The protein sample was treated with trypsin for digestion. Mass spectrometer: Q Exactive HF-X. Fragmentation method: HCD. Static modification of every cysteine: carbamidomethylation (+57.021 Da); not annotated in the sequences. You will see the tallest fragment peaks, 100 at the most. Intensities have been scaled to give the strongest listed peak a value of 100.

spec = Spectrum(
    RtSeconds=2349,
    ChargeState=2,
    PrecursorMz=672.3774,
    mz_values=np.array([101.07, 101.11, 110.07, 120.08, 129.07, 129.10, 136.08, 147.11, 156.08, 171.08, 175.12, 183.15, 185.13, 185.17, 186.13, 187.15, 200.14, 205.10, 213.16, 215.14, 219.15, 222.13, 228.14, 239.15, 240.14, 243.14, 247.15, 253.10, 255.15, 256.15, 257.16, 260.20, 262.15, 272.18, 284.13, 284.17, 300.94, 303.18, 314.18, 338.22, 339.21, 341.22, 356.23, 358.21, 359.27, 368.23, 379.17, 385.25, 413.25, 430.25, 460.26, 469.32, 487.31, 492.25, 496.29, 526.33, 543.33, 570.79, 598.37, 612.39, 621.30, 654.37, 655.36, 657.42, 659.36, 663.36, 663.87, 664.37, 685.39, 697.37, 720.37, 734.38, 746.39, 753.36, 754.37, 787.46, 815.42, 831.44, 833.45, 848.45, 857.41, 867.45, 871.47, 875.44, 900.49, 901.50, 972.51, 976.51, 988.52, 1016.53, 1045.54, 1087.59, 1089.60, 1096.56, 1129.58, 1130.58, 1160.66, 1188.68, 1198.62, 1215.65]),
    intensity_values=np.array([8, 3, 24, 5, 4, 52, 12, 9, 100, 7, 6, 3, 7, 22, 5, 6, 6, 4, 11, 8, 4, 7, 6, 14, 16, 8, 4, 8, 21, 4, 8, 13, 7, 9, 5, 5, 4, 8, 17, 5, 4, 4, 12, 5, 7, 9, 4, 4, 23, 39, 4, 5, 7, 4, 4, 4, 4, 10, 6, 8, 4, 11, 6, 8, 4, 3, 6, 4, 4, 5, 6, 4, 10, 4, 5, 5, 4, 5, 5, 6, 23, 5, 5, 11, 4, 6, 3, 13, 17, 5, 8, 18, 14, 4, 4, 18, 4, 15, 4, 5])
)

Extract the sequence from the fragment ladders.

With a charge of 2+, the precursor at m/z 672.3774 amounts to 1342.740 Da as a neutral molecule.

y ladder, starting at 19.018 for water plus a proton, read from the C-terminus:
y1 156.08: +137.06 = H
y2 255.15: +99.07 = V
y3 368.23: +113.08 = L/I
y4 496.29: +128.06 = Q
y5 659.36: +163.07 = Y
y6 746.39: +87.03 = S
y7 875.44: +129.05 = E
y8 988.52: +113.08 = L/I
y9 1087.59: +99.07 = V
y10 1215.65: +128.06 = Q
Intact peptide (MH+) less the final y ion: 128.10 = K

Reading the b ions from the N-terminus, with a proton (1.007) as the start:
b2 257.16: +256.15 = maybe K + Q; order not shown
b3 356.23: +99.07 = V
b4 469.32: +113.09 = L/I
b5 598.37: +129.05 = E
b6 685.39: +87.02 = S
b7 848.45: +163.06 = Y
b8 976.51: +128.06 = Q
b9 1089.60: +113.09 = L/I
b10 1188.68: +99.08 = V
Subtract the last b ion from the whole peptide (MH+, less water): 137.06 = H

So the match is KQVLESYQLVH, and its mass works out to 1342.725 Da. The masses do not tell L from I, so that choice is not read from the ladders.

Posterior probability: 99%
Marked peaks: 156.08: y1, 110.07: Imm-H, 857.41: y7-H2O, 185.17: int. VL-CO, 255.15: y2, 1087.59: y9, 988.52: y8, 240.14: b2-NH3, 1188.68: b10, 239.15: b2-H2O, 1089.60: b9, 976.51: b8, 356.23: b3, 136.08: Imm-Y, 213.16: int. VL, 875.44: y7, 746.39: y6, 368.23: y3, 101.07: Imm-Q, 257.16: b2, 243.14: int. LE, 215.14: int. LE-CO, 663.87: prec-NH3++, 228.14: int. QV, 200.14: int. QV-CO, 848.45: b7, 598.37: b5, 469.32: b4, 338.22: b3-H2O, 831.44: b7-NH3, 1215.65: y10, 1198.62: y10-NH3, 341.22: int. QVL, 339.21: b3-NH3, 496.29: y4, 685.39: b6, 492.25: int. SYQL, 379.17: int. SYQ, 659.36: y5, 101.11: a1, 663.36: prec-H2O++